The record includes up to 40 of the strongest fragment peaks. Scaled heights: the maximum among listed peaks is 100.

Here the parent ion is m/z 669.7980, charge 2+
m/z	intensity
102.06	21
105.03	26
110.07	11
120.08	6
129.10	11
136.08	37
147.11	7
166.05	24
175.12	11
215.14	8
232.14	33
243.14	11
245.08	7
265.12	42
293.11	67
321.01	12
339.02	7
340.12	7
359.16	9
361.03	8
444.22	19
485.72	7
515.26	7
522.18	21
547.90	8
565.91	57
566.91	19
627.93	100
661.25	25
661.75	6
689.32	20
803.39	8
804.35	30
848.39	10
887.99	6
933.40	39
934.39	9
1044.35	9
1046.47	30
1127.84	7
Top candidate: YEIEDGSTPN[+0.9840]GR
Confidence in the match: firm
Theoretical neutral mass: 1337.5735 Da
Error: +5.9 ppm
Explained intensity: 47%
Precursor neutral mass: 1337.581 Da
Annotated peaks: 293.11 b2+, 265.12 a2+, 933.40 y9+, 136.08 imm. Y, 232.14 y2+, 1046.47 y10+, 804.35 y8+, 102.06 imm. E, 689.32 y7+, 444.22 y4+, 175.12 y1+, 243.14 int(EI), 215.14 int(EI-CO), 245.08 int(ED)

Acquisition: organism=Homo sapiens. Conditions of this sample: material: colorectal tissue, microdissected cells (FFPE); clinical group: adenoma. Proteolysis was carried out with trypsin. The peptide ions were fragmented by HCD.